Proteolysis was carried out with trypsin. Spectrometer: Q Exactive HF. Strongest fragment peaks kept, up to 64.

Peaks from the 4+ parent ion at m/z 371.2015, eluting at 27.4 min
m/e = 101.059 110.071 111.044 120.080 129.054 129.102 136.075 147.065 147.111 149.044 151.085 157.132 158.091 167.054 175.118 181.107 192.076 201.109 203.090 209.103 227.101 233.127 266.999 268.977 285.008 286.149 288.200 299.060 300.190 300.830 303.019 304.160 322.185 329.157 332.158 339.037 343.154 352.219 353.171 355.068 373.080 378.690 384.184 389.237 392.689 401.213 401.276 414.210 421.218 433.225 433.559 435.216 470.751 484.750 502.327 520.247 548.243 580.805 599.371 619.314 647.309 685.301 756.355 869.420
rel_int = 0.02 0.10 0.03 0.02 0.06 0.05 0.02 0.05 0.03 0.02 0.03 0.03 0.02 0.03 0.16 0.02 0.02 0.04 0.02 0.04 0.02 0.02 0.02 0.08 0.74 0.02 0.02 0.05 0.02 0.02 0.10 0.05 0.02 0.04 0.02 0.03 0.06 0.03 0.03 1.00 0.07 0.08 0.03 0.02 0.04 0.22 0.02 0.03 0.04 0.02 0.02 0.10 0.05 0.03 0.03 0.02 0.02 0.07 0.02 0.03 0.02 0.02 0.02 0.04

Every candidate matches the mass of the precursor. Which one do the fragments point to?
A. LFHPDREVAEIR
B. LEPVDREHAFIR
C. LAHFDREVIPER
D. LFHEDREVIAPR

(C)
Per candidate, the matched b and y ions number 2 for A, 3 for B, 10 for C and 1 for D.

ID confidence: almost certain, 99%
Fragment annotation:
* 110.07 = H immonium
* 120.08 = F immonium
* 157.13 = a2
* 158.09 = y1-NH3
* 175.12 = y1
* 201.11 = y3²⁺
* 286.15 = y2-H2O
* 304.16 = y2
* 322.19 = b3
* 384.18 = y3-NH3
* 401.21 = y3
* 433.23 = y10³⁺
* 433.56 = y10³⁺ iso1
* 435.22 = b7²⁺
* 484.75 = b8²⁺
* 548.24 = FDRE internal
* 580.81 = y9²⁺
* 869.42 = b7